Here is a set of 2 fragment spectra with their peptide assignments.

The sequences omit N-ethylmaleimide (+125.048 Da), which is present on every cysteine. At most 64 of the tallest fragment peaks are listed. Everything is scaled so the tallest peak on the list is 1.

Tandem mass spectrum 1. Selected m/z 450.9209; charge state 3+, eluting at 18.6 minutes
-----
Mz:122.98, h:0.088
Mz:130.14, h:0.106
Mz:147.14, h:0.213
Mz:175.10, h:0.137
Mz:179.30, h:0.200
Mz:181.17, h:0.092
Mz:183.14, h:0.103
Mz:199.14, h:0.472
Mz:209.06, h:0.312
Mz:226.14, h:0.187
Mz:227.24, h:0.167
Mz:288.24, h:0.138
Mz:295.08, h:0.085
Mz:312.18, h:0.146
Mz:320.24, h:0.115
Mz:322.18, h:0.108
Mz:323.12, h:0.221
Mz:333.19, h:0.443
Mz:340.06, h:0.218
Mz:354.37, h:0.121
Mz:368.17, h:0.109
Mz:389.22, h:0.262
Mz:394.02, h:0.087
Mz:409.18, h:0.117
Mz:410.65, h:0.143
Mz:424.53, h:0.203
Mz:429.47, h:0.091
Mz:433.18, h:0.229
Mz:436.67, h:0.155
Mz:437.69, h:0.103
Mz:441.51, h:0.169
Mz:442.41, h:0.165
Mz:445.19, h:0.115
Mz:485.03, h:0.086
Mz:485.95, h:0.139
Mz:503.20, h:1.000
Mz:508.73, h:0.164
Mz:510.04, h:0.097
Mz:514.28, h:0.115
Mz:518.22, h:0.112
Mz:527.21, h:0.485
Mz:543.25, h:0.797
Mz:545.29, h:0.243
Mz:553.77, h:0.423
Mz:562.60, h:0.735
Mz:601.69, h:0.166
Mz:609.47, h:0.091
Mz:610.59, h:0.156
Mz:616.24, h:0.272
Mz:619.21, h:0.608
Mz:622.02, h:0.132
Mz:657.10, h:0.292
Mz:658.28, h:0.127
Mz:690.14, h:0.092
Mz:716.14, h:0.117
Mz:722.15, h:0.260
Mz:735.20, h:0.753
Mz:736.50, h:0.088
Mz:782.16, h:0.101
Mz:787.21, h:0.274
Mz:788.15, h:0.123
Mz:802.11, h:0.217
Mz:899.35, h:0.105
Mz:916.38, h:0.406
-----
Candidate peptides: {"LLAHNGEINTIR": 0.99}
Molecular formula: C58H99N19O18
Calculated mass: 1349.7415 Da
Bonds covered: 9 of 11
Observed mass: 1349.741 Da
Assigned peaks:
y1 175.10
a2 199.14
y2 288.24
b7^2 368.17
y3 389.22
y4 503.20
y9^2 527.21
y10^2 562.60
y5 616.24
y11^2 619.21
b7 735.20
y8 916.38

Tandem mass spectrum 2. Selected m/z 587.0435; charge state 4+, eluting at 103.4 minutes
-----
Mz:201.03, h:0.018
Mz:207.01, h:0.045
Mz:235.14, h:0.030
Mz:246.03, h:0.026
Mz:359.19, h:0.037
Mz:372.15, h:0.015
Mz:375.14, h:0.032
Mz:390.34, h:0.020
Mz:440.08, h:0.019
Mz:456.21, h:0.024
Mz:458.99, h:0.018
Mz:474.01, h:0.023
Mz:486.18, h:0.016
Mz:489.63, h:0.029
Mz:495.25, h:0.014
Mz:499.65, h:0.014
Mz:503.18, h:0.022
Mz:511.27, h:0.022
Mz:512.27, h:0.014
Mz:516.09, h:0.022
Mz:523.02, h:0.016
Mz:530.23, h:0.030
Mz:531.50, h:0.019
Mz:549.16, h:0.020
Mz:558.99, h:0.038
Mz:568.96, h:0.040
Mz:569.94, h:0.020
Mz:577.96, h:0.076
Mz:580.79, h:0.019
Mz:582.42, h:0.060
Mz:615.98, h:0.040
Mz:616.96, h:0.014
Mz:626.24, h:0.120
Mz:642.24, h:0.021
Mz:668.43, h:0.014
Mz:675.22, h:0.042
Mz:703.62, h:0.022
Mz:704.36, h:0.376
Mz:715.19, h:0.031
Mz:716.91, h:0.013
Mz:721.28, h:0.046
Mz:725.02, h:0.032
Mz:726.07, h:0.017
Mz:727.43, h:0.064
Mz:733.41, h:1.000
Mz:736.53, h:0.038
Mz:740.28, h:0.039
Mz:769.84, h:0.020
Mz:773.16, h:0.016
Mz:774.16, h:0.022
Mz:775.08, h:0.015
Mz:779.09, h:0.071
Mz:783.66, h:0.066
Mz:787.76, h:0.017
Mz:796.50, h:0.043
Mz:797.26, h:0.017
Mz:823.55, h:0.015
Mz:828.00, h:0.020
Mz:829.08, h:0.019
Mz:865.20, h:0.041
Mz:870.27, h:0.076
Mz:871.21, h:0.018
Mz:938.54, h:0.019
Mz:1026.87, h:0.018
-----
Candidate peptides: {"FSSFHFLNRFPSVYLQCK": 0.99}
Molecular formula: C112H157N27O27S
Calculated mass: 2344.1463 Da
Bonds covered: 9 of 17
Observed mass: 2344.145 Da
Assigned peaks:
a2 207.01
y2 375.14
y3 503.18
b9^2 568.96
y14^3 626.24
b10^2 642.24
y16^3 704.36
y17^3 733.41
y11^2 740.28
y13^2 870.27

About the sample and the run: The peptides result from digestion with trypsin. Spectra were recorded on Orbitrap Fusion Lumos using HCD fragmentation. Expect fragment mass errors of up to 0.5 m/z.